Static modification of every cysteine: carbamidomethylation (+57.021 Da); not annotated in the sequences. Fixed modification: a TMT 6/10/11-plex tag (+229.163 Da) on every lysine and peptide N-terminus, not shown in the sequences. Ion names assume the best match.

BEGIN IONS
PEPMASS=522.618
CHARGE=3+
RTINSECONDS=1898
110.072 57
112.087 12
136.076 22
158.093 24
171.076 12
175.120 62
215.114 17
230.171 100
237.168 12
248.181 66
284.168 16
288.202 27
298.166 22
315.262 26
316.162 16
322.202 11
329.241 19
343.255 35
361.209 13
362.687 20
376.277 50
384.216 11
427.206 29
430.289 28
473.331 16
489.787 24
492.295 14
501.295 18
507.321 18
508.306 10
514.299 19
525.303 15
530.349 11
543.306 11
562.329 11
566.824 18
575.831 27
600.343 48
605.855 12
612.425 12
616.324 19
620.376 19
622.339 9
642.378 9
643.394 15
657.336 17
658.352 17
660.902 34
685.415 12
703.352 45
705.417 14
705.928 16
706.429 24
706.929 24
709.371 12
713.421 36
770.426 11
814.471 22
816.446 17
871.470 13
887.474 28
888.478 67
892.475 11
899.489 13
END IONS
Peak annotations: {"110.072": "imm(H)", "112.087": "imm(R-NH3)", "158.093": "y(1)-NH3", "175.120": "y(1)", "230.171": "cleaved tag", "298.166": "b(3)++", "361.209": "b(1)", "362.687": "b(4)++", "427.206": "b(5)++", "600.343": "y(5)", "713.421": "y(6)"}
Candidates, best first:
  MPHEELPSLQR	0.98
PTMs: only the fixed ones
Molecular formula: C65[13C]4H113N18[15N]O20S
Intensity explained: 28%
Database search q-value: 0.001
From protein: IQ motif containing GTPase activating protein 2 (Iqgap2, A0A8I6AM38)
Residues: 1-11
Organism: Rattus norvegicus
Measured neutral mass: 1564.832 Da

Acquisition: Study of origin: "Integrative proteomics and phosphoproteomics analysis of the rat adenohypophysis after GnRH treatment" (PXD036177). Sample organism: Rattus norvegicus. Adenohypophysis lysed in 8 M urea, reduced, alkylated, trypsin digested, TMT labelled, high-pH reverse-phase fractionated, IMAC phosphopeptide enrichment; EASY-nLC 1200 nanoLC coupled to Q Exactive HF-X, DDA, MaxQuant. The sample: material: adenohypophysis; multiplexed conditions: negative control and GnRH (gonadorelin) treated. Peptides were generated by digestion with trypsin. Fragmentation by HCD.